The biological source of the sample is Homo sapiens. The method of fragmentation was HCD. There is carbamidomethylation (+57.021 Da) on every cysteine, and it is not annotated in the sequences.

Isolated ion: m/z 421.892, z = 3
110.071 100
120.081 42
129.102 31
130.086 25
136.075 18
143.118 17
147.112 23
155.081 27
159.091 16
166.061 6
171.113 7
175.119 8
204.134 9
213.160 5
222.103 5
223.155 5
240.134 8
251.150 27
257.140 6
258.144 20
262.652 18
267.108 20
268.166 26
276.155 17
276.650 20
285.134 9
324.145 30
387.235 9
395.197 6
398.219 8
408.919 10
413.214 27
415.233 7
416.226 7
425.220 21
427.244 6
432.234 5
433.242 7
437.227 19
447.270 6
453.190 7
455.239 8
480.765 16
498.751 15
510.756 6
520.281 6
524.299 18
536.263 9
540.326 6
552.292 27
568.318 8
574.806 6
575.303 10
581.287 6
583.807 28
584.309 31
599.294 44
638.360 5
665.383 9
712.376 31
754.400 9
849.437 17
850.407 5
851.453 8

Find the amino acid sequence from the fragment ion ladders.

Neutral mass 1262.654 Da (precursor m/z 421.892, 3+).

The y ladder begins at 19.018 (water plus a proton) and is read from the C-terminus:
y1 147.112: +128.094 = K
y2 276.155: +129.043 = E
y3 413.214: +137.059 = H
y4 599.294: +186.080 = W
y5 712.376: +113.082 = L/I
y6 849.437: +137.061 = H
Step from the final y ion to the whole peptide (MH+): 414.22 = a gap (residues unknown)

Reading the b ions from the N-terminus, with a proton (1.007) as the start:
b2 155.081: +154.074 = a gap (could be G + P, in either order)
b3 268.166: +113.085 = L/I
b4 415.233: +147.067 = F
b5 552.292: +137.059 = H
b6 665.383: +113.091 = L/I
b7 851.453: +186.070 = W
From the end of the b ladder to the whole peptide (MH+, less water): 394.20 = a gap (residues unknown)

That gives <gap 154.074>LFHLWHEK; these steps do not settle the rest. Each L may be isoleucine.

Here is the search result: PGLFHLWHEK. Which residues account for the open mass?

PG weighs 154.074, for the gap of 154.074.
Whole peptide: calculated 1262.656 Da, measured 1262.654.

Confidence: high
Marked peaks: 147.112 y1, 276.155 y2, 413.214 y3, 599.294 y4, 712.376 y5, 849.437 y6, 425.220 y6++, 498.751 y7++, 583.807 y9++, 155.081 b2, 268.166 b3, 415.233 b4, 552.292 b5, 276.650 b5++, 665.383 b6, 851.453 b7, 129.102 y1-H2O, 130.086 y1-NH3, 258.144 y2-H2O, 581.287 y4-H2O, 574.806 y9-H2O++, 387.235 a4, 524.299 a5, 143.118 int. GL-CO, 171.113 int. GL, 223.155 int. HL-CO, 251.150 int. HL, 257.140 int. FH-CO, 267.108 int. HE, 285.134 int. FH, 324.145 int. WH, 398.219 int. LFH, 437.227 int. HLW, 453.190 int. WHE, 455.239 int. GLFH, 110.071 imm(H), 120.081 imm(F), 159.091 imm(W), 584.309 y9++ 13C